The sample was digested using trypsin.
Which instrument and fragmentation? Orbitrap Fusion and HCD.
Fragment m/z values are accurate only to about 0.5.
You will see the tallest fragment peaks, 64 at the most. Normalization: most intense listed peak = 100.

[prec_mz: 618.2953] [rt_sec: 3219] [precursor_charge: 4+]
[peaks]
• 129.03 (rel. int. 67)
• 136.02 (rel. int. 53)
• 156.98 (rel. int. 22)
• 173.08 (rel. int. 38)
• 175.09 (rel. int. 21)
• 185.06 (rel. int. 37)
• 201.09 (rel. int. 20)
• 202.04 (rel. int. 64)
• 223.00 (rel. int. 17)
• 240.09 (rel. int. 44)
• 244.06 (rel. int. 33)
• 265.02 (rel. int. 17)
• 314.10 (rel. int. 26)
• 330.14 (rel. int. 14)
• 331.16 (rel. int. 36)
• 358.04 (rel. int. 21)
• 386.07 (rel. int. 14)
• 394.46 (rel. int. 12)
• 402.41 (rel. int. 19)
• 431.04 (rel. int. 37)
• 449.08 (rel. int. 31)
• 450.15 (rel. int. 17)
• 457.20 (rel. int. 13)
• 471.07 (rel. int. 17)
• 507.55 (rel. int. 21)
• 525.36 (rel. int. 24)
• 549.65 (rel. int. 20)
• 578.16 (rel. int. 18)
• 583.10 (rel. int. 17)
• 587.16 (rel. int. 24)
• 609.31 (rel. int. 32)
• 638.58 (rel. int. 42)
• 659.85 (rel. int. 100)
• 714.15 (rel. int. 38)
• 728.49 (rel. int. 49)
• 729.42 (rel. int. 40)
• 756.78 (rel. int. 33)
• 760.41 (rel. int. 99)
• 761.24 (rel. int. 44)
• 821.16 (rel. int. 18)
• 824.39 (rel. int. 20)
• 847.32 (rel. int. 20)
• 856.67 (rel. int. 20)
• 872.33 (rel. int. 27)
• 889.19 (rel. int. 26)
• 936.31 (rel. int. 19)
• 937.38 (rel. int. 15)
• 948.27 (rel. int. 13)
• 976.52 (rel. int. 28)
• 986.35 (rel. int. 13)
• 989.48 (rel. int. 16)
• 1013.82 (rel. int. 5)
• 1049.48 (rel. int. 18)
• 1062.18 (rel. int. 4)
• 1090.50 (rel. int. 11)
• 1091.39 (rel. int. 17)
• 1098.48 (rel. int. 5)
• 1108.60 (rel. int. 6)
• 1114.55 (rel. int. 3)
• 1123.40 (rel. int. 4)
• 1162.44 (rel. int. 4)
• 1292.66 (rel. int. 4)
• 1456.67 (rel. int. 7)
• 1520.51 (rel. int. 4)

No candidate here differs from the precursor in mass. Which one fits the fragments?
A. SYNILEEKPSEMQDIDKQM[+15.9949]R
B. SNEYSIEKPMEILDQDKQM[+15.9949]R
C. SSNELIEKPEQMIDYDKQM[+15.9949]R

SNEYSIEKPMEILDQDKQM[+15.9949]R, choice B. b and y ions matched in the spectrum: 7 for A, 20 for B and 8 for C.

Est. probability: 0.99
Peak annotations:
- immonium Y, 136.02
- y1, 175.09
- b2-NH3, 185.06
- b2, 202.04
- b3-NH3, 314.10
- b3, 331.16
- y12+++, 507.55
- y4, 578.16
- y16+++, 659.85
- y17+++, 714.15
- y12++, 760.41
- y6, 821.16
- y13++, 824.39
- y14++, 889.19
- y7, 936.31
- y16++, 989.48
- y8, 1049.48